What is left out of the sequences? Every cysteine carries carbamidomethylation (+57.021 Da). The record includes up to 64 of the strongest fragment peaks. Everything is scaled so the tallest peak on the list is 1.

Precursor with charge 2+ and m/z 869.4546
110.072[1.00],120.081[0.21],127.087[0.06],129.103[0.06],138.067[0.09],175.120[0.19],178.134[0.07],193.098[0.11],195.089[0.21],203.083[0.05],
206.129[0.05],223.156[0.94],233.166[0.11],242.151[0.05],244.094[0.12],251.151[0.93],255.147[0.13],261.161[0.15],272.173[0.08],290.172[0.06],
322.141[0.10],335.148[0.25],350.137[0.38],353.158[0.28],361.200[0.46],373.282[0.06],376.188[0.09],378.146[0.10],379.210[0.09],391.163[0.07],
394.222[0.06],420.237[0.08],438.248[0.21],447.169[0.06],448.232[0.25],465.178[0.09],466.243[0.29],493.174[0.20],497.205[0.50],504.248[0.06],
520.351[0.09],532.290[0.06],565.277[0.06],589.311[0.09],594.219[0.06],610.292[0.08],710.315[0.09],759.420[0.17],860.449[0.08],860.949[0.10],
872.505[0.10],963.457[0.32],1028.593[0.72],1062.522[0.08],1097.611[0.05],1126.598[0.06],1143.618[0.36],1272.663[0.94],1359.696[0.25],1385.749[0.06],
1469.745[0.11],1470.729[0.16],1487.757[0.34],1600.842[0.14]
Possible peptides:
  HLQSEN[Deamidated]GVLGLGPYPR (confidence 99%)
Elemental formula: C77H120N22O24
Calculated monoisotopic mass: 1736.8846 Da
Explained intensity: 65%
Protein match: Succinyl-CoA:3-ketoacid coenzyme A transferase 1, mitochondrial (OXCT1, P55809)
Location: 340-355
Measured neutral mass: 1736.895 Da
Fragment ions: 110.072: imm. H; 175.120: y1; 223.156: a2; 242.151: internal-LQ; 251.151: b2; 255.147: y2-NH3; 272.173: y2; 361.200: b3-H2O; 379.210: b3; 438.248: a4; 448.232: b4-H2O; 466.243: b4; 532.290: y4; 589.311: y5; 710.315: b6; 759.420: y7; 860.449: prec-H2O++; 860.949: prec-H2O++ iso1; 872.505: y8; 1028.593: y10; 1126.598: y11-NH3; 1143.618: y11; 1272.663: y12; 1359.696: y13; 1469.745: y14-H2O; 1470.729: y14-NH3; 1487.757: y14; 1600.842: y15

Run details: Species: Homo sapiens. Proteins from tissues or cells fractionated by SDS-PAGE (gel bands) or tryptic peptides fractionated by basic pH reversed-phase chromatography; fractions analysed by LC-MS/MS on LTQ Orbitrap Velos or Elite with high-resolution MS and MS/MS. The sample: clinical group: histologically normal; time: adult; material: heart; extract: basic reversed-phase peptide fractionation; method: basic reversed-phase fractionation, LTQ Orbitrap Velos; fraction: 13. Fragmentation = HCD.